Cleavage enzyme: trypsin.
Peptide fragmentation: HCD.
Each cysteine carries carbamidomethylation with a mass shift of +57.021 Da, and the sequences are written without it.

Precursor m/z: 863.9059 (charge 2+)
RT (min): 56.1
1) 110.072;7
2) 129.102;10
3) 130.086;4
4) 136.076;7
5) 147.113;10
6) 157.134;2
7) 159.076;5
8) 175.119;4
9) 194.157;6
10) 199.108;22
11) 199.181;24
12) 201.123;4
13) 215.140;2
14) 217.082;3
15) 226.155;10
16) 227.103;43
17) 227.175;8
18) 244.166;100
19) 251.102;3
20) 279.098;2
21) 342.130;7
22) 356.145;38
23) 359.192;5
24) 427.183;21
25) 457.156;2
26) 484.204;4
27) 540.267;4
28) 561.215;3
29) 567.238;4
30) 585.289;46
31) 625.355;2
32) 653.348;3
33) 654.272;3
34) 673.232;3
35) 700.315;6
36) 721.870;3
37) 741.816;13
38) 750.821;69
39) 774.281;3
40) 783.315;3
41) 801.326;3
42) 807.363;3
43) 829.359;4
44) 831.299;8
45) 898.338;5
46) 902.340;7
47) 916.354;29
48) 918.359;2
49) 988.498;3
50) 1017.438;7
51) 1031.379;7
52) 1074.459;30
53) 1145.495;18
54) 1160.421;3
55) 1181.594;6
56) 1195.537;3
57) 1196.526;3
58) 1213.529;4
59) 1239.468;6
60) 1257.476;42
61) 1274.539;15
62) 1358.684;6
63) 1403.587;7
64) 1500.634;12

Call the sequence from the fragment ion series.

Converting the precursor at m/z 863.9059 (2+) to neutral mass gives 1725.797 Da.

Take water plus a proton (19.018) as the start and read the y series from the C-terminus:
y1 147.113: +128.095 = K
y2 244.166: +97.053 = P
y3 359.192: +115.026 = D
y5 585.289: +226.097 = a mass that would fit E + P
y6 700.315: +115.026 = D
y7 829.359: +129.044 = E
y9 1017.438: +188.079 = a mass that would fit G + M, or S + T
y10 1074.459: +57.021 = G
y11 1145.495: +71.036 = A
y12 1274.539: +129.044 = E
y13 1403.587: +129.048 = E
y14 1500.634: +97.047 = P
End of the y ladder to MH+: 226.17 = a mass that would fit L/I + L/I

For the b series, read from the N-terminus and start from a proton (1.007):
b2 227.175: +226.168 = a mass that would fit L/I + L/I
b(n) 653.348: +426.173 = a stretch of undetermined residues

From these steps alone: [226.168]PEEAG[188.079]ED[226.097]DPK.

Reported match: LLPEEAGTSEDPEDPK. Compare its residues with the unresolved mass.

The gap of 226.168 is LL, calculated 226.168.
The gap of 188.079 is TS, calculated 188.080.
The gap of 226.097 is PE, calculated 226.095.
Total: 1725.794 Da calculated, 1725.797 Da from the precursor.

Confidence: secure, 99%
Ion assignments: {"y2": 244.166, "y14 2+": 750.821, "y5": 585.289, "int(PE)": 227.103, "int(PEE)": 356.145, "y10": 1074.459, "a2": 199.181, "int(PE-CO)": 199.108, "int(PEEA)": 427.183, "y11": 1145.495, "y12": 1274.539, "y14-H2O 2+": 741.816, "y14": 1500.634, "y1-H2O": 129.102, "y1": 147.113, "y2-H2O": 226.155, "b2": 227.175, "y9": 1017.438, "y13": 1403.587, "int(EDP)": 342.130, "y6": 700.315, "int(GT)": 159.076, "y3": 359.192, "y1-NH3": 130.086, "y7": 829.359, "int(PEEAG)": 484.204, "b6": 653.348, "y15 2+": 807.363, "int(SE)": 217.082, "a6": 625.355, "int(DPED)": 457.156}